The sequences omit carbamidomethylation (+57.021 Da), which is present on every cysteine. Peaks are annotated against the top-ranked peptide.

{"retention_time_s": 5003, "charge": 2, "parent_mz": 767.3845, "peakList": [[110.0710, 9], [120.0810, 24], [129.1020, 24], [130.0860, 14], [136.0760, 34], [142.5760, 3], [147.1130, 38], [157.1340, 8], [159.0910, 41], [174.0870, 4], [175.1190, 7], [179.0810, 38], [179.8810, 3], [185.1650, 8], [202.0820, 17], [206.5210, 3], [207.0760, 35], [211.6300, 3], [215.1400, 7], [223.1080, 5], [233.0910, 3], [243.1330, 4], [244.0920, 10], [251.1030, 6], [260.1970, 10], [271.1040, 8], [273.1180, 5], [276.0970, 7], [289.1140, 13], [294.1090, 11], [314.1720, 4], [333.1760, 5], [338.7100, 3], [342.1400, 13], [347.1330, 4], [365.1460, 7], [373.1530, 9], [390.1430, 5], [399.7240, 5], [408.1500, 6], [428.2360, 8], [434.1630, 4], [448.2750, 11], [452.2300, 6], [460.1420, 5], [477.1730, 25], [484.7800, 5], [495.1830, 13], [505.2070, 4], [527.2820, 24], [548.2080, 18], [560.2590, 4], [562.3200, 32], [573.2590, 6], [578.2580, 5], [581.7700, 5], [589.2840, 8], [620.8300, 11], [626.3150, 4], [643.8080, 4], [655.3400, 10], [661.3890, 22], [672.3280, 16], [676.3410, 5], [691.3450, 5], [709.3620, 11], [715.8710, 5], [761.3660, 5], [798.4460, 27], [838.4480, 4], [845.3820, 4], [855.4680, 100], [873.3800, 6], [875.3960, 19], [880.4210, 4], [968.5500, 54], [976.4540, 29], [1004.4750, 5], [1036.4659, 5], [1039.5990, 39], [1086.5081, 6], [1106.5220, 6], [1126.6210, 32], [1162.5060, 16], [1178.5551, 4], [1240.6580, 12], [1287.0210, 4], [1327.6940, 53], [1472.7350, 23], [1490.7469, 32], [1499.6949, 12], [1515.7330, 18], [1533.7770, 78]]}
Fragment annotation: 147.1130 -> y1 +K; 260.1970 -> y2 +I; 448.2750 -> y4 +ST; 562.3200 -> y5 +N; 661.3890 -> y6 +V; 798.4460 -> y7 +H; 399.7240 -> y7 2+; 855.4680 -> y8 +G; 428.2360 -> y8 2+; 968.5500 -> y9 +L; 484.7800 -> y9 2+; 1039.5990 -> y10 +A; 1126.6210 -> y11 +S; 1240.6580 -> y12 +N; 620.8300 -> y12 2+; 1327.6940 -> y13 +S; 207.0760 -> b1 +(carb)-Y; 294.1090 -> b2 +S; 408.1500 -> b3 +N; 495.1830 -> b4 +S; 873.3800 -> b8; 1086.5081 -> b10 +VN; 129.1020 -> y1-H2O; 130.0860 -> y1-NH3; 838.4480 -> y8-NH3; 655.3400 -> y13-H2O 2+; 276.0970 -> b2-H2O; 390.1430 -> b3-H2O; 477.1730 -> b4-H2O; 548.2080 -> b5-H2O; 578.2580 -> b11-H2O 2+; 179.0810 -> a1; 174.0870 -> int SN-CO; 202.0820 -> int SN; 215.1400 -> int TI; 271.1040 -> int SNS-H2O; 273.1180 -> int NSA; 289.1140 -> int SNS; 110.0710 -> immonium H; 136.0760 -> immonium Y
Proposed sequence: (carb)-YSNSALGHVNSTIK
Reliability: 0.90
Modified residues: carbamylation on the N-terminus | Theoretical neutral mass: 1532.7583 Da | Bonds covered: 12 of 13 | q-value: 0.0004 | Species: Rattus norvegicus | Measured neutral mass: 1532.754 Da

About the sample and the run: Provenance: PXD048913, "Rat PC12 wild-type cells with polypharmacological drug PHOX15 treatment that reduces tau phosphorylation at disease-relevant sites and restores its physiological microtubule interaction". Sample species: Rattus norvegicus. Proteolysis: trypsin. Measured on Q Exactive.